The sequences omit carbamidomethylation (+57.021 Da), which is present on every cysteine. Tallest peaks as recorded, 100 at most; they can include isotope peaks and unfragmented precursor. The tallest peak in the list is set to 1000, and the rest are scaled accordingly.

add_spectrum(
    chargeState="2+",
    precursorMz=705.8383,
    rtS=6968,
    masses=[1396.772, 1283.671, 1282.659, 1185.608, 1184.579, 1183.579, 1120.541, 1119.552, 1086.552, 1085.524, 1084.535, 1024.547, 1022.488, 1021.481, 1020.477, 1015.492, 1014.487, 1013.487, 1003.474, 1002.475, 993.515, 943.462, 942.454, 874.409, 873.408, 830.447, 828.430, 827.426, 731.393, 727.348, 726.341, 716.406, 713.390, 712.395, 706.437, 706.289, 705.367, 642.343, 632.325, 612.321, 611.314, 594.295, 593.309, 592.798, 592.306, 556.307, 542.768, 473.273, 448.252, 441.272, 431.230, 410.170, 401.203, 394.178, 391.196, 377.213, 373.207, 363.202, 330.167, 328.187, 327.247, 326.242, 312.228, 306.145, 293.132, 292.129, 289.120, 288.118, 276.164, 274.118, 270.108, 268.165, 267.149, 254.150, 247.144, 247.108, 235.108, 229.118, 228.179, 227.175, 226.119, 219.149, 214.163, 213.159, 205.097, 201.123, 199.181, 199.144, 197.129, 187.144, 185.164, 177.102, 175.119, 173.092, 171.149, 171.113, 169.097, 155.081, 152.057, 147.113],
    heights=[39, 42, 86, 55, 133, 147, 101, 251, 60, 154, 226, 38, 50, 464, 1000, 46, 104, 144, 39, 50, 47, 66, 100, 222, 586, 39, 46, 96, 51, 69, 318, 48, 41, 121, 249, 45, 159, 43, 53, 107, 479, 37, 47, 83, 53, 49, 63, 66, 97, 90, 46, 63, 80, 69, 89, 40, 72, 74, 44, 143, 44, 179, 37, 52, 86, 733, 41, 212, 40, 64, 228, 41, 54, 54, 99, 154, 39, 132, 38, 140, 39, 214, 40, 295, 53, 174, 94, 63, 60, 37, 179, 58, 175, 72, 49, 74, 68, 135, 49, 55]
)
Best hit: SGFVFFDYATTR [confident, 99%]
Mods: none; Chemical formula: C67H91N15O19; Calculated monoisotopic mass: 1409.6616 Da; Intensity explained: 43%; Bonds covered: 9 of 11; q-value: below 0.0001; Protein's organism: Cupriavidus metallidurans; Neutral mass: 1409.662 Da; Order not fixed by the main ion series: S1-F3
Fragment annotation:
175.119,y(1) +R
276.164,y(2) +T
377.213,y(3) +T
448.252,y(4) +A
611.314,y(5) +Y
726.341,y(6) +D
873.408,y(7) +F
1020.477,y(8) +F
1119.552,y(9) +V
292.129,b(3) +SGF
391.196,b(4) +V
1002.475,y(8)-H2O
274.118,b(3)-H2O
363.202,a(4)
410.170,int FFD
293.132,b(3) 13C
612.321,y(5) 13C
727.348,y(6) 13C
874.409,y(7) 13C
1003.474,y(8)-H2O 13C
1021.481,y(8) 13C
1022.488,y(8) 13C2

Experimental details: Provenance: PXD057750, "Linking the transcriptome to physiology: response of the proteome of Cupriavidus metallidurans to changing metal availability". Sample: Cupriavidus metallidurans CH34. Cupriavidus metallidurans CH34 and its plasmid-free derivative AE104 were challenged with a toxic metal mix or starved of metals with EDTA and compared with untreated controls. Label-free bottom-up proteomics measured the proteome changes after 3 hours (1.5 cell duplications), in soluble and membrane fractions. The sample: medium: Tris-buffered mineral salt medium with sodium gluconate. Proteins were cut into peptides with trypsin. Precursors were fragmented using HCD; instrument: Orbitrap Exploris 480.